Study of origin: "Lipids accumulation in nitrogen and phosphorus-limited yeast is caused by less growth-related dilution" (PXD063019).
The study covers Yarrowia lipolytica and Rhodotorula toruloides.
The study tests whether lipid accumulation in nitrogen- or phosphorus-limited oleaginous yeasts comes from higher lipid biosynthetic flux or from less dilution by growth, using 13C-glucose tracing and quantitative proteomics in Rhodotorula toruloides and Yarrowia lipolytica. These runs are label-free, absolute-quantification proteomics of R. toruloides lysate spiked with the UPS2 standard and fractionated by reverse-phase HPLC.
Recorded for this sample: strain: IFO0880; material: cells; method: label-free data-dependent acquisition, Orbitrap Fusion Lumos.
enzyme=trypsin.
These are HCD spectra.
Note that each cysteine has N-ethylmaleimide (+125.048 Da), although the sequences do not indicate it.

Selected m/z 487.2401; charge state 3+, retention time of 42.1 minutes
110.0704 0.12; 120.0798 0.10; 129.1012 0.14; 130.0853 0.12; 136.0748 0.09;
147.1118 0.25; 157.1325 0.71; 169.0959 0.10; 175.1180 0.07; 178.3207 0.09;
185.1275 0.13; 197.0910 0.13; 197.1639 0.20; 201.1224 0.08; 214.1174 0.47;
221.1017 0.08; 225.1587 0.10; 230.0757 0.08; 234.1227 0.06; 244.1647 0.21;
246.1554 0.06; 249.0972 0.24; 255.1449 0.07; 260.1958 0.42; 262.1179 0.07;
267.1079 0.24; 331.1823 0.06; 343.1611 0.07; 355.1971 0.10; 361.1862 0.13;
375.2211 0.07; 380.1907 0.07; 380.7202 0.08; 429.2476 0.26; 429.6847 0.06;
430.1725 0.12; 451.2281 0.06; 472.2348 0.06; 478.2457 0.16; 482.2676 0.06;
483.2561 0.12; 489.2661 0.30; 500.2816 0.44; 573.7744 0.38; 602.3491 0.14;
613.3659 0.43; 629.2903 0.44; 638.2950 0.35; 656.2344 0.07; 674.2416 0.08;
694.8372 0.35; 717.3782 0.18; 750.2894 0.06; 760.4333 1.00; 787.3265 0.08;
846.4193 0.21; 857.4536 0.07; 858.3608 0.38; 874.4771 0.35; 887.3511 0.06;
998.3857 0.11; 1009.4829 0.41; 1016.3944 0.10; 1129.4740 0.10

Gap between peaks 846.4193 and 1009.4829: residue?
gap=163.0636; residue=tyrosine (Y); residue mass=163.0633

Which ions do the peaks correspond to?
147.1118 is y1 +K; 260.1958 is y2 +I; 375.2211 is y3 +D; 489.2661 is y4 +N; 602.3491 is y5 +I; 717.3782 is y6 +D; 846.4193 is y7 +E; 1009.4829 is y8 +Y; 573.7744 is y9 2+ +H; 638.2950 is y10 2+ +E; 694.8372 is y11 2+ +L; 185.1275 is b2 +AL; 451.2281 is b4 +EH; 858.3608 is b7 +YED; 429.6847 is b7 2+; 129.1012 is y1-H2O; 130.0853 is y1-NH3; 472.2348 is y4-NH3; 629.2903 is y10-H2O 2+; 157.1325 is a2; 230.0757 is internal ND; 249.0972 is internal EH-H2O; 267.1079 is internal EH; 343.1611 is internal DIN; 380.1907 is internal LEH; 430.1725 is internal EHY; 110.0704 is imm H; 136.0748 is imm Y

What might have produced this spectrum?
ALEHYEDINDIK
Match confidence: secure, 99%

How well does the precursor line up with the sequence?
We calculate m/z 487.2403, so the error is -0.4 ppm.

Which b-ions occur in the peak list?
b2, b4 and b7.